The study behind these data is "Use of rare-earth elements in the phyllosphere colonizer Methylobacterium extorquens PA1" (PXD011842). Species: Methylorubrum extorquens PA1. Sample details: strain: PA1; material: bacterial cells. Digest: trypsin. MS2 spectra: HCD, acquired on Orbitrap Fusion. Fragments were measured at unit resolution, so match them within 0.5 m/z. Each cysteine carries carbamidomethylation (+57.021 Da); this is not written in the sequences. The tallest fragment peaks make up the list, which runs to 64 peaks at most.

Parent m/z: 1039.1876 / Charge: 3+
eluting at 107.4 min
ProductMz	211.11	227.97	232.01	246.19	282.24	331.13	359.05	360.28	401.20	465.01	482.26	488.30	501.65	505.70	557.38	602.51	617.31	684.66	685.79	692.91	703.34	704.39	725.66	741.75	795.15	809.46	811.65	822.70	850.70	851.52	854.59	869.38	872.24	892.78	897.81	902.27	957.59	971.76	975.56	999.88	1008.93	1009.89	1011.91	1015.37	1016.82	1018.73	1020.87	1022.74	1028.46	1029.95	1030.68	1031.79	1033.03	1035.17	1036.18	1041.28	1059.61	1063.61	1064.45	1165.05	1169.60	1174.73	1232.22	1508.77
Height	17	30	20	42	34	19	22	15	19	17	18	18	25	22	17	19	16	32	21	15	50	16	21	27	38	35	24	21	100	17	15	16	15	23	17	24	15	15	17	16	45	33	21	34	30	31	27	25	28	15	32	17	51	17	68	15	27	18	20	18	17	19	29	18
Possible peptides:
1. SSALPPGMQQAVPLAVFGDWNVFTNGAQGR (prob. 0.90)
Modified residues: none; Elemental formula: C139H211N39O41S; Theoretical neutral mass: 3114.5345 Da; Mass error: +2.1 ppm; Bonds covered: 7 of 29; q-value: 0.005; Measured neutral mass: 3114.541 Da; Order not fixed by the main ion series: S1-A3, L4-Q9, Q10-W20, N21-V22, G26-R30
Ions assigned: b3 = 246.19, y5 = 488.30, y6 = 602.51, y7 = 703.34, y7+i = 704.39, y8 = 850.70, b9 = 869.38, y10 = 1063.61